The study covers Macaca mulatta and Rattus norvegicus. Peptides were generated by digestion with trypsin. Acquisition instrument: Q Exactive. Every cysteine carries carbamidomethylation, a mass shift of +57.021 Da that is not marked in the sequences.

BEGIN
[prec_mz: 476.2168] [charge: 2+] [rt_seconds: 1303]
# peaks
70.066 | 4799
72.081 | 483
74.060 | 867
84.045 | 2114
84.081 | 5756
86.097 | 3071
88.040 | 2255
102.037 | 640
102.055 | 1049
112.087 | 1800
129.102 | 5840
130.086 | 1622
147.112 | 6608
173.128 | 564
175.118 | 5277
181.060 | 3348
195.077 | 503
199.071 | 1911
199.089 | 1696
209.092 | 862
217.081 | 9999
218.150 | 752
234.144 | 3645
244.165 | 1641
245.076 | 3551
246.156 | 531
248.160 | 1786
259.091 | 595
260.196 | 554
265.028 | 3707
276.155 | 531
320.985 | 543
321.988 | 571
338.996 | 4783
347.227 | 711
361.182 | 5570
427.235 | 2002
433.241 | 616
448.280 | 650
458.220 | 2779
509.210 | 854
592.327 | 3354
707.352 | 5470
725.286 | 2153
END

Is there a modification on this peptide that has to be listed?
None.

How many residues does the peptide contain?
Residues: 9.

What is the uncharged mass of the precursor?
The calculation (m/z − 1.00728) × 2 returns 950.419 Da.

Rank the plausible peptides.
DEDGSTLSK - confident, 99%

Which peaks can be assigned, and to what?
74.06 [immonium T], 84.05 [immonium E-H2O], 84.08 [immonium K-NH3], 86.10 [immonium L/I], 88.04 [a1], 102.06 [immonium E], 129.10 [y1-H2O], 130.09 [y1-NH3], 147.11 [y1], 217.08 [a2], 234.14 [y2], 245.08 [b2], 347.23 [y3], 592.33 [y6], 707.35 [y7]

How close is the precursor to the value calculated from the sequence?
Theoretical m/z = 476.2169, thus error = -0.2 ppm.

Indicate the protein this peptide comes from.
Tankyrase 1 binding protein 1 (TNKS1BP1, F7E0V9, Macaca mulatta), residues 210 to 218 (other genes whose proteins hold it: 1).

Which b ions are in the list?
b2.